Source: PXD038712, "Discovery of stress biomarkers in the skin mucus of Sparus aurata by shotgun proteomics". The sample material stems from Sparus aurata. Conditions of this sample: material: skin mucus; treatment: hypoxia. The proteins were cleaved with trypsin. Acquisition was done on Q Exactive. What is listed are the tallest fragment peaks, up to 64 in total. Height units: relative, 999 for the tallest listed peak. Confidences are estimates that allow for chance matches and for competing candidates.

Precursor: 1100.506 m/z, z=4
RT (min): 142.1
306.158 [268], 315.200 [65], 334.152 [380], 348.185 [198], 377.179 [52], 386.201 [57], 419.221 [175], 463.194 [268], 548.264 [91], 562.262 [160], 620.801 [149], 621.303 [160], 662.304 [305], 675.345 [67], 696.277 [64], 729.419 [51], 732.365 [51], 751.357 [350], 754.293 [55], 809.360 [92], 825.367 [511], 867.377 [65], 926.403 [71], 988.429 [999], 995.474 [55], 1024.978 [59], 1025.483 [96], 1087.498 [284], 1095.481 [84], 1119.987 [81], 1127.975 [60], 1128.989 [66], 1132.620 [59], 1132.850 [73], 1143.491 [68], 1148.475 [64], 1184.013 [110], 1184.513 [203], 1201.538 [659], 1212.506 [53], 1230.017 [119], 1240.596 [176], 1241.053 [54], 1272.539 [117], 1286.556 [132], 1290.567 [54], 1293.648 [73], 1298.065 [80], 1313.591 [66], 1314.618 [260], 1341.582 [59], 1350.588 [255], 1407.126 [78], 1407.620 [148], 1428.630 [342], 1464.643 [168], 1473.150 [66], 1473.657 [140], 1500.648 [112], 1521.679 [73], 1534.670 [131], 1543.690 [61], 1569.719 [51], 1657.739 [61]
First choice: FWEVISDEHGIDPTGTYHGDSDLQLDR[Deamidated]INVYYNEASGGK, almost certain
Mods: citrullination on R27 | Molecular formula: C194H280N50O68 | Protein's organism: Sparus aurata | Measured neutral mass: 4397.995 Da | Stretches of unproven order: F1-W2, S6-I11, P13-D20, S21-D22, S36-K39
Ion assignments:
348.185	y4
419.221	y5
548.264	y6
662.304	y7
825.367	y8
988.429	y9
1087.498	y10
1201.538	y11
1314.618	y12
1543.690	y28^2
334.152	b2
463.194	b3
562.262	b4
675.345	b5
1428.630	b12
1128.989	b20^2
1230.017	b22^2
1286.556	b23^2
1350.588	b24^2
1407.126	b25^2
1464.643	b26^2
1184.513	y11-NH3
1569.719	y14-NH3
1119.987	b20-H2O^2
1341.582	b24-H2O^2
1534.670	b27-NH3^2
306.158	a2
377.179	internal-NVY
386.201	internal-LDR[Deamidated]
1407.620	b25^2 M+1